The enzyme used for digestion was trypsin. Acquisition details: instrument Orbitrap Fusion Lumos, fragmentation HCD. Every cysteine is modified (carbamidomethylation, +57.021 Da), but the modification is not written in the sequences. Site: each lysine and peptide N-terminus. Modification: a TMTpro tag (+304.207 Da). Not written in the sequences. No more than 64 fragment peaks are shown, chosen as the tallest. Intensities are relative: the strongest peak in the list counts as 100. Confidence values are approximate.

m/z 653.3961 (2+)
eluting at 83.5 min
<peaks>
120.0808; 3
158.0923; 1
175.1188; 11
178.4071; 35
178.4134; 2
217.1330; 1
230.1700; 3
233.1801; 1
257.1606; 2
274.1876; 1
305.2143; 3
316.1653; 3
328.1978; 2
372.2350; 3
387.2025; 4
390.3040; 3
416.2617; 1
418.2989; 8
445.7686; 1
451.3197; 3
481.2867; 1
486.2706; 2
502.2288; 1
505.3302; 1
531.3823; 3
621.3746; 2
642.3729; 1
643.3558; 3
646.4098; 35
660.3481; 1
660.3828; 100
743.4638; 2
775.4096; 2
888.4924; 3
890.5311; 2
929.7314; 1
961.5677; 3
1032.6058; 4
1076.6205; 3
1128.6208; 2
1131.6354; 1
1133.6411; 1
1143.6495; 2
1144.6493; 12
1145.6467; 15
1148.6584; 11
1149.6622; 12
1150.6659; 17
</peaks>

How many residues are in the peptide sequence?
Residue count: 9.

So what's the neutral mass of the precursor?
1304.778 Da [(m/z − 1.00728) × 2].

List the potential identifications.
LLDPFAAVR (99%)

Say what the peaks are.
175.1188 y1; 274.1876 y2; 416.2617 y4; 660.3828 y6; 775.4096 y7; 888.4924 y8; 418.2989 b1; 531.3823 b2; 646.4098 b3; 743.4638 b4; 890.5311 b5; 961.5677 b6; 1032.6058 b7; 158.0923 y1-NH3; 257.1606 y2-NH3; 328.1978 y3-NH3; 643.3558 y6-NH3; 390.3040 a1; 316.1653 int(PFA); 387.2025 int(PFAA); 486.2706 int(PFAAV); 120.0808 imm. F; 305.2143 intact tag

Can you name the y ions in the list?
y1, y2, y4, y6, y7 and y8.

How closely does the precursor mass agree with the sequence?
The calculated m/z comes out at 653.3961, for an error of 0.0 ppm.

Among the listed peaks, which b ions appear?
b1, b2, b3, b4, b5, b6 and b7.